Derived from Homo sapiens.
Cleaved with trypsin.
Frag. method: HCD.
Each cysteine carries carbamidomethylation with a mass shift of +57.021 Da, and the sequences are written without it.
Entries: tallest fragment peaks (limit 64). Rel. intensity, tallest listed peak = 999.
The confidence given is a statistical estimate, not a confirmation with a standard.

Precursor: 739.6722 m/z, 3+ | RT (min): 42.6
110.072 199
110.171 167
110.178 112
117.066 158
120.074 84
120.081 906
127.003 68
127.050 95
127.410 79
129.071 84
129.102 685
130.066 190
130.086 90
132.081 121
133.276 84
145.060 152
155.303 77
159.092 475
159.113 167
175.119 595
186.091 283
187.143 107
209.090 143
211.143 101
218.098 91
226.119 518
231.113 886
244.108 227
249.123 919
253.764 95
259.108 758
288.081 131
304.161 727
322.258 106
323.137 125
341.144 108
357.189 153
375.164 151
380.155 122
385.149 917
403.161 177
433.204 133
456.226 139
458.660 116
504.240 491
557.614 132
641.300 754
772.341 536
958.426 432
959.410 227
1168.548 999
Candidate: EFGSVN[Deamidated]GDNKPIWMHAEER
Certainty: moderate, 70%
Lower-ranked matches: EFGSVNGDN[Deamidated]KPIWMHAEER (very weak, 20%)
Taxon: Homo sapiens; Measured neutral mass: 2215.995 Da
What each peak is under the best match:
110.072 199 H immonium
110.171 167 ?
110.178 112 ?
117.066 158 int(GS-CO)
120.074 84 ?
120.081 906 F immonium
127.003 68 ?
127.050 95 int(GS-H2O)
127.410 79 ?
129.071 84 ?
129.102 685 ?
130.066 190 ?
130.086 90 ?
132.081 121 ?
133.276 84 ?
145.060 152 int(GS)
155.303 77 ?
159.092 475 W immonium
159.113 167 ?
175.119 595 y(1)
186.091 283 ?
187.143 107 ?
209.090 143 ?
211.143 101 int(PI)
218.098 91 ?
226.119 518 ?
231.113 886 ?
244.108 227 y(4)-NH3++
249.123 919 a(2)
253.764 95 ?
259.108 758 b(2)-H2O
288.081 131 int(N[Deamidated]GD)
304.161 727 y(2)
322.258 106 ?
323.137 125 ?
341.144 108 ?
357.189 153 ?
375.164 151 ?
380.155 122 ?
385.149 917 ?
403.161 177 b(4)-H2O
433.204 133 y(3)
456.226 139 ?
458.660 116 ?
504.240 491 y(4)
557.614 132 ?
641.300 754 y(5)
772.341 536 y(6)
958.426 432 y(7)
959.410 227 ?
1168.548 999 y(9)